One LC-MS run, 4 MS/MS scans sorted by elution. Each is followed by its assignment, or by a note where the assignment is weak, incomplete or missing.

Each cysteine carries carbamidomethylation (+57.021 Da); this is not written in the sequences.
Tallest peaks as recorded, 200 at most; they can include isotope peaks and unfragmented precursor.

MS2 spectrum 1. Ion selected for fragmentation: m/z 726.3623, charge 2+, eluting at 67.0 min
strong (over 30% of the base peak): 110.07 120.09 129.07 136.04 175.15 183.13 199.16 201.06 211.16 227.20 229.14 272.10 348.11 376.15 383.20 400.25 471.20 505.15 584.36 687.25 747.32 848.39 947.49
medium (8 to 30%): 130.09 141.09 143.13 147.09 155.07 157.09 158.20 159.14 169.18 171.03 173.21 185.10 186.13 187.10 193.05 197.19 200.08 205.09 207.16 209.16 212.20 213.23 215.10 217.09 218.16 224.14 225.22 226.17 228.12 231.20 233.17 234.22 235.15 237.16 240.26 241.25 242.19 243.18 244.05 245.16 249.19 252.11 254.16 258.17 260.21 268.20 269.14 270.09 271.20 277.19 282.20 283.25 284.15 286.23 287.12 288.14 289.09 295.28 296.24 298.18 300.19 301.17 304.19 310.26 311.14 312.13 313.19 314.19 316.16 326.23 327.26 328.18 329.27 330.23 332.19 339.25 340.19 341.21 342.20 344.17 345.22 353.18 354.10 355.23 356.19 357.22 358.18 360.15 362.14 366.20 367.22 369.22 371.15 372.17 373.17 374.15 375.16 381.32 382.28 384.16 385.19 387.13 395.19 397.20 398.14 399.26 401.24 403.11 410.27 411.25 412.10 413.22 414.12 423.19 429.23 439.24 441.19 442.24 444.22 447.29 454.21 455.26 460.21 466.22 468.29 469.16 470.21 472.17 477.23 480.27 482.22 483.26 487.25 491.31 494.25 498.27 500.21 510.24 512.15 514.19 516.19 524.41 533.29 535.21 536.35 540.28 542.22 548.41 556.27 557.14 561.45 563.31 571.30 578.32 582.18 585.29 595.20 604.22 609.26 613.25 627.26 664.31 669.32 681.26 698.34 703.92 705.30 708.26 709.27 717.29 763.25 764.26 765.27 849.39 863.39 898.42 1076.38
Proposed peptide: (ac)-EGFEVTYLAPQR (likely)
Observed mass: 1450.710 Da
Annotation:
ion	m/z
y(7)+	848.39
y(4)+	471.20
y(3)+	400.25
b(2)+	229.14
imm(F)	120.09
y(1)+	175.15
y(8)+	947.49
imm(Y)	136.04
b(3)+	376.15
a(2)+	201.06
y(6)+	747.32
y(3)-NH3+	383.20
b(4)+	505.15
y(5)+	584.36
a(3)+	348.11
b(6)-H2O+	687.25
y(3)+ isotope	401.24
y(1)-H2O+	157.09
a(4)+	477.23
b(5)+	604.22
p-H2O++	717.29
y(7)+ isotope	849.39
y(5)+ isotope	585.29
b(6)+	705.30
y(4)+ isotope	472.17

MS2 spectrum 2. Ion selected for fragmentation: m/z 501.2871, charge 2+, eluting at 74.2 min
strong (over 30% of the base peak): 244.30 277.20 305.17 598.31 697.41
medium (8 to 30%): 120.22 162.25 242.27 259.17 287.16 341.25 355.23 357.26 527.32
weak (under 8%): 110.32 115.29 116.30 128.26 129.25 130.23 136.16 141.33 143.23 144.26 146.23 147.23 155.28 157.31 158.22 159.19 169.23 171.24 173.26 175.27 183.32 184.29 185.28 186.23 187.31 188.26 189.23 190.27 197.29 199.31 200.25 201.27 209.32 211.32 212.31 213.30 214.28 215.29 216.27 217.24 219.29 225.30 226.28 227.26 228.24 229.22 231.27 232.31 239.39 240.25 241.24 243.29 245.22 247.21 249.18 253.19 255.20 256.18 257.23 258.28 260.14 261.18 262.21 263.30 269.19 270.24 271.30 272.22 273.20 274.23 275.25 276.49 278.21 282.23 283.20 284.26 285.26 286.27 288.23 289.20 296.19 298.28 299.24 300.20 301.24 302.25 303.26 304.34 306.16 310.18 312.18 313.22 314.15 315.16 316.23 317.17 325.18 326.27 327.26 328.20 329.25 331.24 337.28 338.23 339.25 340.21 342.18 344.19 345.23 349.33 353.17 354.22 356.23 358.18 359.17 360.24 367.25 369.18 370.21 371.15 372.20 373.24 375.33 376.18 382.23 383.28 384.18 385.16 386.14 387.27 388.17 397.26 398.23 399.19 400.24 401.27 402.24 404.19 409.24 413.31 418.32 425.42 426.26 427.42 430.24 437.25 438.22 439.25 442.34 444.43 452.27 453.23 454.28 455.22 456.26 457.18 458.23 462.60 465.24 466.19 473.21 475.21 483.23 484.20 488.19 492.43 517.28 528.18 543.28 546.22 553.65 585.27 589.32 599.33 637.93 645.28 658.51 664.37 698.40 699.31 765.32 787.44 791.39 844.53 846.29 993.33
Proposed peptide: (ac)-DFVAAVLPK (possible)
Observed mass: 1000.560 Da
Annotation:
ion	m/z
a(2)+	277.20
y(6)+	598.31
y(2)+	244.30
b(2)+	305.17
y(7)+	697.41
y(3)+	357.26
y(5)+	527.32
b(2)-H2O+	287.16
imm(F)	120.22
b(3)+	404.19
y(4)+	456.26
y(1)+	147.23
y(3)+ isotope	358.18
b(3)-H2O+	386.14
a(3)+	376.18
b(4)+	475.21
b(5)+	546.22
y(6)+ isotope	599.33
y(3)-H2O+	339.25
y(7)+ isotope	698.40
y(5)+ isotope	528.18
b(3)-H2O+ isotope	387.27

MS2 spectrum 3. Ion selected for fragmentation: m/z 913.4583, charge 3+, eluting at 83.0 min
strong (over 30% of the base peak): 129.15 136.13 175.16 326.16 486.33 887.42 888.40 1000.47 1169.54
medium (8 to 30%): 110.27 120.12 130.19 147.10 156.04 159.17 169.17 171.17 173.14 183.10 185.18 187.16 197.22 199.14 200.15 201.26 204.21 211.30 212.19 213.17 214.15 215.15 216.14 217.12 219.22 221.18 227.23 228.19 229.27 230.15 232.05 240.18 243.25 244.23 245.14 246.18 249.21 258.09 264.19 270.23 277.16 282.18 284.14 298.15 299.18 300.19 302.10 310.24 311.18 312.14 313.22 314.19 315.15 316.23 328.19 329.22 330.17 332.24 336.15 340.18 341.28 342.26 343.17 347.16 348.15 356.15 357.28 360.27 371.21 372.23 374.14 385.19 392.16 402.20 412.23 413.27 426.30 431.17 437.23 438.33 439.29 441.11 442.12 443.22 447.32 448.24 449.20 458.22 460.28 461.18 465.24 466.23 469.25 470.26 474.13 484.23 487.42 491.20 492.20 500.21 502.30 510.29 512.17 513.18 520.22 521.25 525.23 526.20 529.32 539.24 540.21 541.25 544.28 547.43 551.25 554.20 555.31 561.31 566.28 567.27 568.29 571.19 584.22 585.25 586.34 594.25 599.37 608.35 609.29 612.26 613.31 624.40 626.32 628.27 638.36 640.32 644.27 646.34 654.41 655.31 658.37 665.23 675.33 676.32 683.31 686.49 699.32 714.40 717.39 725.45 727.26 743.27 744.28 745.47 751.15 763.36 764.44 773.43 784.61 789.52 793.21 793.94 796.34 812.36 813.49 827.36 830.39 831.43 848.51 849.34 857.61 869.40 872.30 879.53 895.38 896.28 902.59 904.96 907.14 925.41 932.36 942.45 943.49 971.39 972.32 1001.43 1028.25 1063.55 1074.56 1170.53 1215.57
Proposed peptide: YGDEFALEVKPCLSQIGSGSLPVDR picked at isotope +1 (confident)
Modifications: only the fixed ones
Formula: C120H189N31O40S
Monoisotopic mass: 2736.3429 Da
Observed mass: 2737.353 Da (M+1 peak)
Annotation:
ion	m/z
y(9)+	887.42
imm(Y)	136.13
y(1)+	175.16
y(4)+	486.33
y(9)+ isotope	888.40
y(10)+	1000.47
b(3)+	336.15
y(8)+	830.39
y(7)+	743.27
y(16)++	857.61
y(19)++	1028.25
y(4)+ isotope	487.42
imm(F)	120.12
y(10)+ isotope	1001.43
y(6)+	686.49
y(7)+ isotope	744.28
b(7)+	796.34
b(6)+	683.31
y(8)+ isotope	831.43
b(5)+	612.26
b(8)+	925.41
y(12)+	1215.57
y(5)+	599.37

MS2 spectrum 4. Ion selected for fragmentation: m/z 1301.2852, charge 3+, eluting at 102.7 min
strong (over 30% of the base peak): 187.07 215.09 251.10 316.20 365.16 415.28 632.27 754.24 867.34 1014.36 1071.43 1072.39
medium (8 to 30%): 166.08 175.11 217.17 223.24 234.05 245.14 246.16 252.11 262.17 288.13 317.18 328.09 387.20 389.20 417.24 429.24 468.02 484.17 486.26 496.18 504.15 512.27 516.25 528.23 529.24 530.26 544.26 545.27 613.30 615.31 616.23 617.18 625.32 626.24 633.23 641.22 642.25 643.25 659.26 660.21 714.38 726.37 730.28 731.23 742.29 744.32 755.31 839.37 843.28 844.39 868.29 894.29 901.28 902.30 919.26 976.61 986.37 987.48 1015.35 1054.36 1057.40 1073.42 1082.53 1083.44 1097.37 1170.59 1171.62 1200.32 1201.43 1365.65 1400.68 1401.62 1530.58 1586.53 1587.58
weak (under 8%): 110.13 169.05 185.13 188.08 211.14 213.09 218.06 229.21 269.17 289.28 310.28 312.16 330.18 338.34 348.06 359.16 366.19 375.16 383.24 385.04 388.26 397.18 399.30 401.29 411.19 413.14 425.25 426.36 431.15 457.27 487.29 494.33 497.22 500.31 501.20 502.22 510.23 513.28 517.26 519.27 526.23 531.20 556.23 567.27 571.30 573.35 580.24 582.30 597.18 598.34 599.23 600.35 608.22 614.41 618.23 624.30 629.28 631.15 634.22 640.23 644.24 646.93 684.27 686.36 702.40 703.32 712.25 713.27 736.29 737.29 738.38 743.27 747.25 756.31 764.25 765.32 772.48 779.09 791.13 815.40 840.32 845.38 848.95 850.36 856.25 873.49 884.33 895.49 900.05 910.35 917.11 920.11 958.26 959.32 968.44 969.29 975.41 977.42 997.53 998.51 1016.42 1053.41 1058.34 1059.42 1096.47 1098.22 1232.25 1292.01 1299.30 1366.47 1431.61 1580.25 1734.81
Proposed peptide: DVLPFAVEDAIPGNPSNPDDQEVIRDYWDNETRI picked at isotope +2 (probable)
Modifications: none
Formula: C171H255N45O60
Monoisotopic mass: 3898.8286 Da
Organism: Salmonella phage
Observed mass: 3900.834 Da (M+2 peak)
Annotation:
ion	m/z
y(5)+	632.27
b(2)+	215.09
a(2)+	187.07
y(2)+	288.13
b(6)-H2O+	625.32
y(6)-NH3+	730.28
y(23)++	1365.65
b(6)+	643.25
b(11)+	1170.59
a(6)+ or y(5)-NH3+	615.31
y(15)++	976.61
a(5)+	544.26
y(5)+ isotope	633.23
y(3)+	389.20
b(11)+ isotope	1171.62
b(6)-H2O+ isotope	626.24
y(6)-NH3+ isotope	731.23
b(9)+	986.37
y(17)++	1082.53
b(3)+	328.09
b(7)+	742.29
b(10)+	1057.40
b(9)+ isotope	987.48
a(7)+	714.38
b(10)+ isotope	1058.34
b(6)+ isotope	644.24
b(4)+	425.25
y(6)+	747.25
b(9)-H2O+	968.44
b(7)+ isotope	743.27

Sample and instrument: Species: Salmonella phage SPN3US. Cells pelleted, boiled in SDS buffer, separated on 12% SDS-PAGE, each lane cut into six slices, reduced (TCEP), alkylated (iodoacetamide), trypsin digested in gel; HPLC-ESI-MS/MS on Orbitrap Fusion Lumos. Sample conditions: material: cells; medium: M9CA medium with glucose. The proteins underwent trypsin digestion. The instrument in this experiment was Orbitrap Fusion Lumos. Fragment m/z values are accurate only to about 0.5.